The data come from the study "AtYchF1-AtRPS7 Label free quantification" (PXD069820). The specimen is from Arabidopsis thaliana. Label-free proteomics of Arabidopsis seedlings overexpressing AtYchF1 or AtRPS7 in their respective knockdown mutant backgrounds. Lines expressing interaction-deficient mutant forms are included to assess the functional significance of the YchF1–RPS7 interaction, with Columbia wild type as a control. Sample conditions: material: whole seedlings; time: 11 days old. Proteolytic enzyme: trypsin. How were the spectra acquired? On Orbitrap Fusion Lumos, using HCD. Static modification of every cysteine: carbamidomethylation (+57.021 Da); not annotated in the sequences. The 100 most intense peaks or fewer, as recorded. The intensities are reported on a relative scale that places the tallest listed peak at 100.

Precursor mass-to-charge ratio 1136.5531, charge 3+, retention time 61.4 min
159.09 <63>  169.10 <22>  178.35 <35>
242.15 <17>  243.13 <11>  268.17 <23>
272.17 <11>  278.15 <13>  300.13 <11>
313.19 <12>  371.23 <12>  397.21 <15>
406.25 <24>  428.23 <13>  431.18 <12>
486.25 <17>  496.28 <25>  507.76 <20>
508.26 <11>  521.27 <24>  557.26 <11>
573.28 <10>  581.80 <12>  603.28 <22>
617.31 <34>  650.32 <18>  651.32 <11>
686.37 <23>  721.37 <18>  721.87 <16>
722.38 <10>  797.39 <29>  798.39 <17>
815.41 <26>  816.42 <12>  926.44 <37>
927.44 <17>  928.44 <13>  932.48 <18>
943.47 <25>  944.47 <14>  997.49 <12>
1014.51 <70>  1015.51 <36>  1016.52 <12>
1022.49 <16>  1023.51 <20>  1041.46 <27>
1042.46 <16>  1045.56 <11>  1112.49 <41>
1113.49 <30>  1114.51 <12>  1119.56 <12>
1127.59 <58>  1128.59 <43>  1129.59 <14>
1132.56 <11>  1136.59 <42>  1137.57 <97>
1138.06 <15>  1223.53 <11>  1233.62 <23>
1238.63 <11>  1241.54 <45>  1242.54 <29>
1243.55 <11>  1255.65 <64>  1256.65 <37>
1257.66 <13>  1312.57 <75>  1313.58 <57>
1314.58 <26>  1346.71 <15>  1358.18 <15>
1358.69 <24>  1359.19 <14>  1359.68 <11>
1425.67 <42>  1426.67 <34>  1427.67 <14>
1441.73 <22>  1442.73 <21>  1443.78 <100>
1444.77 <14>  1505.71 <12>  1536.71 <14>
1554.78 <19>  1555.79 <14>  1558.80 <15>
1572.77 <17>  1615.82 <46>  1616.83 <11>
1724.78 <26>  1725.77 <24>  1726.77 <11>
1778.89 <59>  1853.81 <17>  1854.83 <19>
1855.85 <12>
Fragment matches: y2 = 278.15, y3 = 406.25, y4 = 521.27, y5 = 650.32, y6 = 797.39, y7 = 926.44, y8 = 1041.46, y9 = 1112.49, y10 = 1241.54, y11 = 1312.57, y12 = 1425.67, y15 = 1724.78, y16 = 1853.81, b3 = 371.23, b4 = 486.25, b5 = 573.28, b6 = 686.37, b7 = 815.41, b8 = 943.47, b9 = 1014.51, b9++ = 507.76, b10 = 1127.59, b11 = 1255.65, b12 = 1441.73, b12++ = 721.37, y10-H2O = 1223.53, b9-NH3 = 997.49, b11-NH3 = 1238.63, int. IQ = 242.15, int. IE = 243.13, int. GNQ = 300.13, int. QAI = 313.19, int. IQW = 428.23, imm W = 159.09, b9++ M+1 = 508.26, y5 M+1 = 651.32, b12++ M+1 = 721.87, y6 M+1 = 798.39, b7 M+1 = 816.42, y7 M+1 = 927.44, y7 M+2 = 928.44, b8 M+1 = 944.47, b9 M+1 = 1015.51, b9 M+2 = 1016.52, y8 M+1 = 1042.46, y9 M+1 = 1113.49, b10 M+1 = 1128.59, b10 M+2 = 1129.59, y10 M+1 = 1242.54, y10 M+2 = 1243.55, b11 M+1 = 1256.65, b11 M+2 = 1257.66, y11 M+1 = 1313.58, y11 M+2 = 1314.58, y12 M+1 = 1426.67, y12 M+2 = 1427.67, b12 M+1 = 1442.73, y15 M+1 = 1725.77, y15 M+2 = 1726.77, y16 M+1 = 1854.83
Top candidate: KIEDSIEQAIQWLEGNQLAEADEFEDKMK
Match confidence: confident
Next best: none close
Modifications: none
Calculated monoisotopic mass: 3406.6239 Da
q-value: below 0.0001
Measured neutral mass: 3406.637 Da